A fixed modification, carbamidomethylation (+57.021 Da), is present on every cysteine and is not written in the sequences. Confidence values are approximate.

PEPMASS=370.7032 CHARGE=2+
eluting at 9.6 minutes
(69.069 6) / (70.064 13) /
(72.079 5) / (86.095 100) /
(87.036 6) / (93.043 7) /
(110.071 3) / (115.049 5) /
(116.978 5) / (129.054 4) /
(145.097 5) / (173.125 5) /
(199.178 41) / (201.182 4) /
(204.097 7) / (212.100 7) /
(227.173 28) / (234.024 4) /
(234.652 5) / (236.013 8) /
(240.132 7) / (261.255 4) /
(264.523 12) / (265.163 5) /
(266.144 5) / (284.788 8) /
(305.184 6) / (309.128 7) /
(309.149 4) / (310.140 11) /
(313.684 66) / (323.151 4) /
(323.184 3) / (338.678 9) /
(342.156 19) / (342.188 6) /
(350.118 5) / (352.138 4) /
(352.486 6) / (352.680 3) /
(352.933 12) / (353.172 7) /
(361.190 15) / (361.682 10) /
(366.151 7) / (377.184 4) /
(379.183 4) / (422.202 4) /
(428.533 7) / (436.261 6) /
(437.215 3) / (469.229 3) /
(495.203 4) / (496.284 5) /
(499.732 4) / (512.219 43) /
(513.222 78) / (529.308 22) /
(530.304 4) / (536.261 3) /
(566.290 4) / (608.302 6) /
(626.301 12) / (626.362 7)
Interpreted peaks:
70.06  imm. P
72.08  imm. V
115.05  b2
212.10  b3
265.16  y5²⁺
313.68  y6²⁺
529.31  y5
566.29  b7
626.36  y6
Likeliest peptide: GGPPSAVR
Posterior probability: 55%

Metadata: Sample from Morus alba. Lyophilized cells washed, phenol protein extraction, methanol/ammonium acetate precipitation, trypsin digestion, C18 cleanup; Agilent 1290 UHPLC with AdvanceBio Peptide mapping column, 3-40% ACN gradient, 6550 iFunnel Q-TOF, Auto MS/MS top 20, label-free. Sample conditions: material: suspension culture cells; extract: total protein, phenol extraction, tryptic digest. Proteins were cut into peptides with trypsin. Acquisition details: instrument 6550 iFunnel Q-TOF LC/MS, fragmentation CID.